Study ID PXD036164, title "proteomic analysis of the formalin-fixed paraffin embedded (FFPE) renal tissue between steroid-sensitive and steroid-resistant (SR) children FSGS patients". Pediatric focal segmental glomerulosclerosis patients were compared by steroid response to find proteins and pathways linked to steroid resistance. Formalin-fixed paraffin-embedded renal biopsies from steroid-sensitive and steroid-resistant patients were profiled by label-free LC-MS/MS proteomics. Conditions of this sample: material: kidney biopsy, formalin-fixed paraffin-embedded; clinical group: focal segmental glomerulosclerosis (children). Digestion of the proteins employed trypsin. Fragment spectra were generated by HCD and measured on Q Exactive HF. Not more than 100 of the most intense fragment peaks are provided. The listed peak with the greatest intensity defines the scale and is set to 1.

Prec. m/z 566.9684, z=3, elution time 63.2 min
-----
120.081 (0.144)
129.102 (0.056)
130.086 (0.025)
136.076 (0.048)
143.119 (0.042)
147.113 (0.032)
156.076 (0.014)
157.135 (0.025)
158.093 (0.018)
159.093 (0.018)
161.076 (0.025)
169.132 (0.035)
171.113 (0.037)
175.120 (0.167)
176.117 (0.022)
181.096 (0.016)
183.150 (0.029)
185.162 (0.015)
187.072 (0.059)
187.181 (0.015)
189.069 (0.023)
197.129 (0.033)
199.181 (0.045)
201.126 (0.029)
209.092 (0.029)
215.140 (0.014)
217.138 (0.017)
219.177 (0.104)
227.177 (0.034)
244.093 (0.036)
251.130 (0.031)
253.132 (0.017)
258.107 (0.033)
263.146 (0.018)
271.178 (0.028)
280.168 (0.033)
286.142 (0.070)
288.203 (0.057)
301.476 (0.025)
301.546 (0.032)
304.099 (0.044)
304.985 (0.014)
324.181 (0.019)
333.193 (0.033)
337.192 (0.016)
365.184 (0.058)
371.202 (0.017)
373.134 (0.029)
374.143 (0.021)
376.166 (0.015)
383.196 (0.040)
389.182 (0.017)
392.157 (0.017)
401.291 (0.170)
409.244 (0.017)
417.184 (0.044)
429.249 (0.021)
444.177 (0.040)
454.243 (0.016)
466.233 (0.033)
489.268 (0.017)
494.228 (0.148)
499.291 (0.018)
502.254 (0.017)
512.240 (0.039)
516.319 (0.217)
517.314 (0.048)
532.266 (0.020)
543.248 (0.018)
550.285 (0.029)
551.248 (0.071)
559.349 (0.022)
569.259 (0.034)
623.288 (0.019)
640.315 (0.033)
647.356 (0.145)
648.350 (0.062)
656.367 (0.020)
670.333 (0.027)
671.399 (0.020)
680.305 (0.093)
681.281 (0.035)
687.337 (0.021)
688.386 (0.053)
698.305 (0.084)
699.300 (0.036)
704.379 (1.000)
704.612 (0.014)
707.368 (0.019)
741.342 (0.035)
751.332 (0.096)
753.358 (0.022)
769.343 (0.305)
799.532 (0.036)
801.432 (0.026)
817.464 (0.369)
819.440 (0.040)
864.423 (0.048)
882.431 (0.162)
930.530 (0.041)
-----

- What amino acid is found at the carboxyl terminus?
  Residue: arginine (R).

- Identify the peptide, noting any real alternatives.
  EPVGEGEALLGMDLLR (almost certain, 99%)

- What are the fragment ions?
  y6 (704.379), y7 (817.464), b8 (769.343), y4 (516.319), y3 (401.291), y1 (175.120), b9 (882.431), b5-H2O (494.228), y5 (647.356), b8-H2O (751.332), b7-H2O (680.305), b7 (698.305), b6-H2O (551.248), int(VGE) (286.142), int(GE) (187.072), b4-H2O (365.184), y2 (288.203), b9-H2O (864.423), int(LL-CO) (199.181), int(LGMD) (417.184), int(GMD) (304.099), int(LG-CO) (143.119), b4 (383.196), b5 (512.240), int(LG) (171.113), int(GEG) (244.093), a8 (741.342), int(LL) (227.177), b6 (569.259), int(PV) (197.129), b2-H2O (209.092), int(GEGE) (373.134), y2-NH3 (271.178), int(GM-CO) (161.076), int(GM) (189.069), y5²⁺ (324.181), y1-NH3 (158.093), y4-NH3 (499.291), y7²⁺ (409.244)

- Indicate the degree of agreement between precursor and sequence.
  The mass error is +10.3 ppm, as the calculated m/z is 566.9626.

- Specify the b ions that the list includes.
  b4, b5, b6, b7, b8 and b9.

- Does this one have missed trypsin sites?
  None present.